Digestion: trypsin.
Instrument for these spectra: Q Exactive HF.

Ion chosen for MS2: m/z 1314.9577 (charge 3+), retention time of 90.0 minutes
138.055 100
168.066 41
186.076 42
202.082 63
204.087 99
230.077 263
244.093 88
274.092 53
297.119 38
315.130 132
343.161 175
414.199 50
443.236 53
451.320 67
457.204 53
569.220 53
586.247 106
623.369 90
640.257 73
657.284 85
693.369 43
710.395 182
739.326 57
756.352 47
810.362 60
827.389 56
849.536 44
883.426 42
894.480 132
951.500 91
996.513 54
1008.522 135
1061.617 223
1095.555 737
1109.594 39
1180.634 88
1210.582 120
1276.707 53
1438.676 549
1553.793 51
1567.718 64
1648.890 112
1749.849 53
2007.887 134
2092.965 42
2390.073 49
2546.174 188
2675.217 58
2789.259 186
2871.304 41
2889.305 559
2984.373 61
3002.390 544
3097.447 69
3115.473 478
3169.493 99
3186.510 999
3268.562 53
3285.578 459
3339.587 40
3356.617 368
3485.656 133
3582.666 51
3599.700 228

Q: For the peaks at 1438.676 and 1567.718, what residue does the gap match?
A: The gap is 129.042, which matches glutamate (E), residue mass 129.043.

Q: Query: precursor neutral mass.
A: 3941.851 Da, where the mass equals 3 times (m/z − 1.00728).

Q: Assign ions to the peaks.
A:
* 443.236 = y(5)+
* 710.395 = y(8)+
* 894.480 = y(10)+
* 951.500 = y(11)+
* 1008.522 = y(12)+
* 1095.555 = y(13)+
* 1210.582 = y(14)+
* 1438.676 = y(16)+
* 1567.718 = y(17)+
* 2007.887 = y(21)+
* 2390.073 = y(25)+
* 2546.174 = y(26)+
* 2675.217 = y(27)+
* 2789.259 = y(28)+
* 230.077 = b(2)+
* 343.161 = b(3)+
* 457.204 = b(4)+
* 586.247 = b(5)+
* 657.284 = b(6)+
* 756.352 = b(7)+
* 827.389 = b(8)+
* 1553.793 = b(14)+
* 693.369 = y(8)-NH3+
* 3169.493 = y(32)-H2O+
* 3268.562 = y(33)-H2O+
* 3339.587 = y(34)-H2O+
* 3582.666 = y(36)-H2O+
* 569.220 = b(5)-NH3+
* 640.257 = b(6)-NH3+
* 739.326 = b(7)-NH3+
* 810.362 = b(8)-NH3+
* 202.082 = a(2)+
* 244.093 = NE internal
* 297.119 = NEA-H2O internal
* 315.130 = NEA internal
* 414.199 = NEAV internal

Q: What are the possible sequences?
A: NDINEAVALLTNERPGLDYGGYEPMDSGGPSPGLGGGPR (prob. 0.99)

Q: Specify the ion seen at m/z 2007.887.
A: At m/z 2007.887 the ion is y(21)+, which denotes the last 21 residues (YGGYEPMDSGGPSPGLGGGPR), charge 1+.